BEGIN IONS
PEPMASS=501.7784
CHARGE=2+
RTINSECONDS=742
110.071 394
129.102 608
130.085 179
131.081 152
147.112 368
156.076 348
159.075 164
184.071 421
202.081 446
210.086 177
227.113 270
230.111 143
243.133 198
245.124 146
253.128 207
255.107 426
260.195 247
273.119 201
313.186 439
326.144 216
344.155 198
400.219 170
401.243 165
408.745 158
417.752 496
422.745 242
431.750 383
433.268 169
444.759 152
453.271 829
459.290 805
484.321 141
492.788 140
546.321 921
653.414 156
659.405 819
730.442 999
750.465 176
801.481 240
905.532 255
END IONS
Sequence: GGSAALSPSKK (confidence 99%)
Mods: none; Formula: C42H75N13O15; Calculated mass: 1001.5506 Da; Matched intensity: 63%; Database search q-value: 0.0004; Protein: Histone H1.10 (H1-10, Q92522); Protein positions: 25-35; Taxon: Homo sapiens; Precursor neutral mass: 1001.542 Da; Cleavage: one end was not made by the enzyme
Labelled peaks:
- 147.11: y1+ +K
- 459.29: y4+ +PSK
- 546.32: y5+ +S
- 659.41: y6+ +L
- 730.44: y7+ +A
- 801.48: y8+ +A
- 401.24: y8++
- 444.76: y9++ +S
- 202.08: b3+ +GGS
- 273.12: b4+ +A
- 344.16: b5+ +A
- 129.10: y1-H2O+
- 130.09: y1-NH3+
- 184.07: b3-H2O+
- 255.11: b4-H2O+
- 326.14: b5-H2O+
- 245.12: a4+
- 131.08: internal-SA-CO
- 159.08: internal-SA
- 230.11: internal-SAA
- 313.19: internal-PSK
- 400.22: internal-SPSK

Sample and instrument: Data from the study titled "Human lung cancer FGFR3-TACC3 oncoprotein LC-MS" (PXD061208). The sample was sourced from Homo sapiens. RIPA lysis, anti-FLAG M2 bead immunoprecipitation, FASP trypsin digestion; nanoLC (C18, 60 min gradient) on Orbitrap Exploris 480 with FAIMS (-40/-60 V), DDA HCD, label-free. Sample conditions: strain: A549; material: cell lysate immunoprecipitate; extract: anti-FLAG immunoprecipitation. Protease for the digest: trypsin. MS instrument: Orbitrap Exploris 480 | fragmentation: HCD.